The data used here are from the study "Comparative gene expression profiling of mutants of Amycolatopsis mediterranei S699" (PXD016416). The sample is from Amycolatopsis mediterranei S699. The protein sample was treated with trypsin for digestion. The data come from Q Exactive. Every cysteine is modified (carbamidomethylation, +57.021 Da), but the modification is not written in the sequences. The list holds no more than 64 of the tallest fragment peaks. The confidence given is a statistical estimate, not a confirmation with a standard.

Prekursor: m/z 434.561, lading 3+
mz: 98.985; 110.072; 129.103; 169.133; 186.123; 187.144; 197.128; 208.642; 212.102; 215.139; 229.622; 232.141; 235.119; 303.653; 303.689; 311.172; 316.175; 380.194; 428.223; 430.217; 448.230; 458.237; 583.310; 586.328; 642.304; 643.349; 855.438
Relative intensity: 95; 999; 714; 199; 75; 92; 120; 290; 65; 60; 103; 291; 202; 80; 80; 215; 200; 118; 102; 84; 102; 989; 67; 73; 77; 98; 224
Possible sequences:
#1 HPVNPNGKPEGR | 99%
PTMs: none | Calculated monoisotopic mass: 1300.6636 Da | Share of listed intensity explained: 67% | Bond coverage: 6 of 11 | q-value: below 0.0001
What each peak is:
* 232.141 = y(2)
* 458.237 = y(4)
* 229.622 = y(4)++
* 586.328 = y(5)
* 643.349 = y(6)
* 235.119 = b(2)
* 448.230 = b(4)
* 316.175 = b(3)-H2O
* 430.217 = b(4)-H2O
* 642.304 = b(6)-NH3
* 169.133 = int. PV-CO
* 186.123 = int. GK
* 197.128 = int. PV
* 212.102 = int. NP
* 311.172 = int. PVN
* 110.072 = imm(H)